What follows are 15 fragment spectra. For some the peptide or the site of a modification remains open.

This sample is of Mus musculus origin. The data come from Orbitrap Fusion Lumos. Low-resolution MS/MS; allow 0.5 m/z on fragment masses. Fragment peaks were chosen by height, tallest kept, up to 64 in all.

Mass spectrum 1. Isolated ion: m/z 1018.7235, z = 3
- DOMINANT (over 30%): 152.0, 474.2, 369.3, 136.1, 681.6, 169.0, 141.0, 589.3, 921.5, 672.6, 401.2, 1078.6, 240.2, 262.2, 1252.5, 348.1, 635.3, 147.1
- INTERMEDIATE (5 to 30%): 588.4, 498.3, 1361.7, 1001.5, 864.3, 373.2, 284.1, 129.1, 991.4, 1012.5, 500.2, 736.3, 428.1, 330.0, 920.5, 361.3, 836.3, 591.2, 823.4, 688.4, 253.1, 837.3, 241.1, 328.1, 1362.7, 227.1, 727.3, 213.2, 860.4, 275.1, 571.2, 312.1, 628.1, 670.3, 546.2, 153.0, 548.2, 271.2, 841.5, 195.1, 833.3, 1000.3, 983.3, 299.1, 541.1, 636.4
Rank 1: no confident match

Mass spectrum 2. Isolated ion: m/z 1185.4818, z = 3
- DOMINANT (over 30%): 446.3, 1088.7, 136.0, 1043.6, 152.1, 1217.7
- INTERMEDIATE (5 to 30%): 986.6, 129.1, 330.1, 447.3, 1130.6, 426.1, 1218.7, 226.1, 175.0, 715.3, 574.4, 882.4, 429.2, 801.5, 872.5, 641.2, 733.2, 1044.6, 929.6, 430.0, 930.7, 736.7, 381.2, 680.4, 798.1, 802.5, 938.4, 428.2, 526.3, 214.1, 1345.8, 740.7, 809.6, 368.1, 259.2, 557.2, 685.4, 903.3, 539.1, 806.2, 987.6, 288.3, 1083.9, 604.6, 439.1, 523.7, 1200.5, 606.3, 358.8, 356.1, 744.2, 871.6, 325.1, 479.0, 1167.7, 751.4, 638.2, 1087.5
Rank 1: not identified

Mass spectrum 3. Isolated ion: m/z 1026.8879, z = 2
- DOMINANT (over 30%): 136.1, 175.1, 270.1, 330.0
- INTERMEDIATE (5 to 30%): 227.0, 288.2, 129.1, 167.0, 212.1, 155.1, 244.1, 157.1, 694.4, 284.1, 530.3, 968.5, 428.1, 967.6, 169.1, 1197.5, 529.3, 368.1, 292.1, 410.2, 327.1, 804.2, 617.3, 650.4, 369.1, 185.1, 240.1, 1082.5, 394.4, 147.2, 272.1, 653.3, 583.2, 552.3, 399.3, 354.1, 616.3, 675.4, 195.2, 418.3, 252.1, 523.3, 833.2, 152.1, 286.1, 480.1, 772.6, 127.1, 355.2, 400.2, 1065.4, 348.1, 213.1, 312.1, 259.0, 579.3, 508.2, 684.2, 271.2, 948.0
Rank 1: GPGDTS(+79.97)NFDDYEEEEIR
How sure: moderate, 75%
Not ruled out: GPGDT(+79.97)SNFDDYEEEEIR (very weak, 25%)
Positional isomers that this scan does not fully resolve.
Matched peaks (best match): 127.1 a2, 136.1 immonium Y, 155.1 b2, 157.1 y1-H2O, 175.1 y1, 212.1 b3, 270.1 y2-H2O, 288.2 y2, 327.1 b4, 399.3 y3-H2O, 410.2 b5-H2O, 428.1 b5, 529.3 y4-NH3, 675.4 y5, 967.6 y7, 1065.4 y8-NH3, 1082.5 y8, 1197.5 y9

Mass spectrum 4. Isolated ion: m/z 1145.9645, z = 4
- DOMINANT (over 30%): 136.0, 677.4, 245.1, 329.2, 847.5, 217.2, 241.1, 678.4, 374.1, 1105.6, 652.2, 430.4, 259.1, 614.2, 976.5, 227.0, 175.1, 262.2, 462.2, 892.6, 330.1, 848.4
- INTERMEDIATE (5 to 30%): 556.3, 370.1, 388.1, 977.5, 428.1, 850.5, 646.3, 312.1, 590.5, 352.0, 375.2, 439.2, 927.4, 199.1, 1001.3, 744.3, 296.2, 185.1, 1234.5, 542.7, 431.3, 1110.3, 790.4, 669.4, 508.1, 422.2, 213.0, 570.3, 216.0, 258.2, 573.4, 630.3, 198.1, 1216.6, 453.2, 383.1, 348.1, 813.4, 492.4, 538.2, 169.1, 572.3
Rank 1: none found

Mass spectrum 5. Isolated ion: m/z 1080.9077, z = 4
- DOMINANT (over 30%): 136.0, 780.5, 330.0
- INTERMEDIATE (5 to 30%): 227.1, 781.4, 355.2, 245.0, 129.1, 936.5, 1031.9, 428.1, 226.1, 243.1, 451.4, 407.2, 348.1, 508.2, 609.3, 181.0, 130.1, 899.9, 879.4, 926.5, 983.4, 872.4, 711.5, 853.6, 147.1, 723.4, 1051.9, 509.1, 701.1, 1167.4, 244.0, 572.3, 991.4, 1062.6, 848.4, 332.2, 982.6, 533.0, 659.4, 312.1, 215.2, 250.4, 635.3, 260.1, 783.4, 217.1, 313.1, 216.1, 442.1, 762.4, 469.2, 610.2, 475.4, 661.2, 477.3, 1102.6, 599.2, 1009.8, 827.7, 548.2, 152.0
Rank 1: no peptide assigned

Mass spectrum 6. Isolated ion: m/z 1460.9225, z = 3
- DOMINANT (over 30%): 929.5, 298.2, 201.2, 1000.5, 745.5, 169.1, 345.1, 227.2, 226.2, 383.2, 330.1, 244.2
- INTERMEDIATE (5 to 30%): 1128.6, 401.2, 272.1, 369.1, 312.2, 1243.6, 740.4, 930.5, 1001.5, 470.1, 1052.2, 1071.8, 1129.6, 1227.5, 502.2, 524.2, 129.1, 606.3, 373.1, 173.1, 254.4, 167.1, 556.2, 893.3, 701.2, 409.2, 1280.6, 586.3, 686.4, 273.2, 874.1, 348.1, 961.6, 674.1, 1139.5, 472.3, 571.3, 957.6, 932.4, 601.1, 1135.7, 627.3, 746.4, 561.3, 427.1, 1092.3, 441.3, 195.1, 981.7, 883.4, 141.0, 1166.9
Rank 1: unassigned

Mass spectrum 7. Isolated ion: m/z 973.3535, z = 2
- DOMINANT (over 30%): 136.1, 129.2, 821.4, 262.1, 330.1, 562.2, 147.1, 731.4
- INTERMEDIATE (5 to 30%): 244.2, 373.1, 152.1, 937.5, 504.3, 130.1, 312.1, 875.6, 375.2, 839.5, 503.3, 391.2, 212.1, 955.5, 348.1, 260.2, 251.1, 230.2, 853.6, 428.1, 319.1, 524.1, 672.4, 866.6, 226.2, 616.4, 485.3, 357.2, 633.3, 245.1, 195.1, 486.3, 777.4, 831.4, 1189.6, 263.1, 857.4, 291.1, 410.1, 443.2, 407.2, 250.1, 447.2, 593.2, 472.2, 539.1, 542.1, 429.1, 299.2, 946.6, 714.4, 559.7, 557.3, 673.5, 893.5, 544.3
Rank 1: KTS(+79.97)FDENDS(+79.97)EELEDK
How sure: moderate, 80%
Not ruled out: KT(+79.97)SFDENDS(+79.97)EELEDK (very weak, 15%)
Positional isomers that this scan does not fully resolve.
Matched peaks (best match): 129.2 y1-H2O, 147.1 y1, 212.1 b2-H2O, 230.2 b2, 262.1 y2, 299.2 b3-H3PO4, 373.1 y3-H2O, 391.2 y3, 504.3 y4, 544.3 b4, 616.4 y5-NH3, 633.3 y5, 831.4 y7-H3PO4, 1189.6 y10-H3PO4

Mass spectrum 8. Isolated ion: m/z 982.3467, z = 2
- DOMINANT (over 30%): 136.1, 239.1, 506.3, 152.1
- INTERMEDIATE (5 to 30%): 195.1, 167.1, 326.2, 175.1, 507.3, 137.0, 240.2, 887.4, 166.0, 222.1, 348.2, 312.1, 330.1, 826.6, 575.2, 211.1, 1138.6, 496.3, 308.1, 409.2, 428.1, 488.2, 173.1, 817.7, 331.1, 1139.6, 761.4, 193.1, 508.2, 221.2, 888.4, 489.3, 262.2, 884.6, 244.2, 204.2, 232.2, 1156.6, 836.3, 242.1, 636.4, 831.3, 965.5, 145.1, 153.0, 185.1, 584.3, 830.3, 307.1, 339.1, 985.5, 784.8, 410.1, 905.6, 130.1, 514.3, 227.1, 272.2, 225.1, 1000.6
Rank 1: THSTSS(+79.97)S(+79.97)IGSGES(+79.97)PFSR
How sure: weak, 40%
Not ruled out: THSTSSS(+79.97)IGS(+79.97)GES(+79.97)PFSR (very weak, 15%); THSTSS(+79.97)SIGS(+79.97)GES(+79.97)PFSR (very weak, 15%); THSTS(+79.97)SS(+79.97)IGSGES(+79.97)PFSR (very weak, 10%)
Positional isomers that this scan does not fully resolve.
Matched peaks (best match): 175.1 y1, 211.1 a2, 221.2 b2-H2O, 222.1 b2-NH3, 239.1 b2, 244.2 y2-H2O, 262.2 y2, 308.1 b3-H2O, 326.2 b3, 409.2 y3 or b4-H2O, 488.2 y4-H2O, 496.3 b5-H2O, 506.3 y4, 507.3 y4 13C, 514.3 b5, 575.2 y5-H3PO4, 761.4 y7-H3PO4, 830.3 b7-H2O, 985.5 y9-H2O

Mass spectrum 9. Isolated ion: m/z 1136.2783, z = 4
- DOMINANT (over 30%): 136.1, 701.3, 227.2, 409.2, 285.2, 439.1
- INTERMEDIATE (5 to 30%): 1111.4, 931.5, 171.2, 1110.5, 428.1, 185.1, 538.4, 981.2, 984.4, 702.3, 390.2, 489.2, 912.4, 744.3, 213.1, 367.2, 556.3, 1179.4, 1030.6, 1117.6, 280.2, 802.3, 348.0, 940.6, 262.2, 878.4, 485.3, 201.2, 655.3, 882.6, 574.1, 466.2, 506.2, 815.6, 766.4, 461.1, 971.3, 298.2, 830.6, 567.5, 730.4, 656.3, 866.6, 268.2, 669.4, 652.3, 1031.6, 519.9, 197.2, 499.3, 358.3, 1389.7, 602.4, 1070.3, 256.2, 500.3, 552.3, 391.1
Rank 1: unidentified

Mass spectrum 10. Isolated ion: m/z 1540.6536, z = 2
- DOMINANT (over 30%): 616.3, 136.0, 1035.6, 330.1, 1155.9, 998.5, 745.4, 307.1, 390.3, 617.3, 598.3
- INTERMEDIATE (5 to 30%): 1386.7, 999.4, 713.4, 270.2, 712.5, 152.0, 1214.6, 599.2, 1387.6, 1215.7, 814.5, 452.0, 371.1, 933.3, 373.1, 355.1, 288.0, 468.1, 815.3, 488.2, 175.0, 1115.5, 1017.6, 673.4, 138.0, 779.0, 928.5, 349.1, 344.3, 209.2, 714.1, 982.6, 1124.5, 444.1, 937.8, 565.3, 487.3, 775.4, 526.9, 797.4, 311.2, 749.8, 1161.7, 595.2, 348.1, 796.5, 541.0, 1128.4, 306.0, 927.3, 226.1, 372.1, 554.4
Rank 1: not identified

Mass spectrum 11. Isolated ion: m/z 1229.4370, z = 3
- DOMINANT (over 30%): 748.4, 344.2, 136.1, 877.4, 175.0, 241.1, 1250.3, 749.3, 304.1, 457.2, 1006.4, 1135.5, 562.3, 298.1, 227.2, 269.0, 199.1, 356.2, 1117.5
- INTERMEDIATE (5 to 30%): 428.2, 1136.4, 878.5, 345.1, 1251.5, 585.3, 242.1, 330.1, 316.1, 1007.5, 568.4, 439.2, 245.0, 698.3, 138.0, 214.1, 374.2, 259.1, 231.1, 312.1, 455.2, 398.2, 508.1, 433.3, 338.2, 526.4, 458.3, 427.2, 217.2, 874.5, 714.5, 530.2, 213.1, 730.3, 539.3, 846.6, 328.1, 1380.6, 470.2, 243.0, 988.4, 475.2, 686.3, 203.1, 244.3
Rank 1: no peptide assigned

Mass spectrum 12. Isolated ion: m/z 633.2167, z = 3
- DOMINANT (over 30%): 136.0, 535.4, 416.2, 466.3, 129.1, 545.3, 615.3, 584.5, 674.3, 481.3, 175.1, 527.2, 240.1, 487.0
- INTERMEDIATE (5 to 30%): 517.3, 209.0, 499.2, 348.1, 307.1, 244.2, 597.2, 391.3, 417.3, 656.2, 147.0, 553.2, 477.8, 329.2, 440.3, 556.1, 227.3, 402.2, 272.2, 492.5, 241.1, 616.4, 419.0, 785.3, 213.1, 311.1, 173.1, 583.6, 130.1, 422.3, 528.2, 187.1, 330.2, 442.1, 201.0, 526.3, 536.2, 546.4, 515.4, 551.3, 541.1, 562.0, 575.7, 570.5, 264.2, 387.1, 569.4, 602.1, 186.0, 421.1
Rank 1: EKAEEEGGS(+79.97)EEEGS(+79.97)DR
How sure: very strong, 99%
Matched peaks: 175.1 y1, 240.1 b2-H2O, 272.2 y2-H2O, 329.2 b3, 499.2 b9++, 545.3 y5-H3PO4, 546.4 y5-H3PO4 13C, 656.2 y11++, 674.3 y6-H3PO4, 785.3 y13++

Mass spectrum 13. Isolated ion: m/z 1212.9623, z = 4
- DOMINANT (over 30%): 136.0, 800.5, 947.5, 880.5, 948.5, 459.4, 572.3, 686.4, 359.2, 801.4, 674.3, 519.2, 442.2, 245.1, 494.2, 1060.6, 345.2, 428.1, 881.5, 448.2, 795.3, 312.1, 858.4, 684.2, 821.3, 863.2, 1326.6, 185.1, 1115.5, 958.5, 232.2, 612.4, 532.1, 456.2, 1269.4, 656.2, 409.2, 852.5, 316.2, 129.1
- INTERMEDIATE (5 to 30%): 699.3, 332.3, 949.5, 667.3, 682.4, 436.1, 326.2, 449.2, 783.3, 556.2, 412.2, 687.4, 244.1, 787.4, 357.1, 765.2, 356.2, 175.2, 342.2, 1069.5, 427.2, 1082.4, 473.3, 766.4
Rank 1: unassigned

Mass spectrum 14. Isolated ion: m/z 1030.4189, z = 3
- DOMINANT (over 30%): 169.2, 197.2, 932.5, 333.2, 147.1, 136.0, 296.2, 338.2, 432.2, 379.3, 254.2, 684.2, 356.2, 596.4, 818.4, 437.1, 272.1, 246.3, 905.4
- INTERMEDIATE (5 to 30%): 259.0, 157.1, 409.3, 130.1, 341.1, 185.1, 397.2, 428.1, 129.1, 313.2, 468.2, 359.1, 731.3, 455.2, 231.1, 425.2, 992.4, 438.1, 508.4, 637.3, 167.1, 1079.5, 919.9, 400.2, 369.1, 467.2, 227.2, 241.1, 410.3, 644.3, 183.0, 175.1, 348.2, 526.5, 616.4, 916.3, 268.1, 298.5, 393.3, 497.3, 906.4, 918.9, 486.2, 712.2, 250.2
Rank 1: no reliable match

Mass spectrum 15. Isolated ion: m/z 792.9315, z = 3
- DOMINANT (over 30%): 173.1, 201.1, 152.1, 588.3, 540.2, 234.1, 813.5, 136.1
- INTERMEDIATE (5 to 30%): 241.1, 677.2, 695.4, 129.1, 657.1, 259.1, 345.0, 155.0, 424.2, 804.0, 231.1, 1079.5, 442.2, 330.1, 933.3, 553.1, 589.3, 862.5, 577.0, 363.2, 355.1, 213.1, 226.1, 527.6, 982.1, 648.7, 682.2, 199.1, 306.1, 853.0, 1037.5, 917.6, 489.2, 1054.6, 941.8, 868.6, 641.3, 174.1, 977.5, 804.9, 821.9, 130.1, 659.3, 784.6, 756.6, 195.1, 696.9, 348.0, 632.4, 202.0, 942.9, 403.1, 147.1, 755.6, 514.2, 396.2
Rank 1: not identified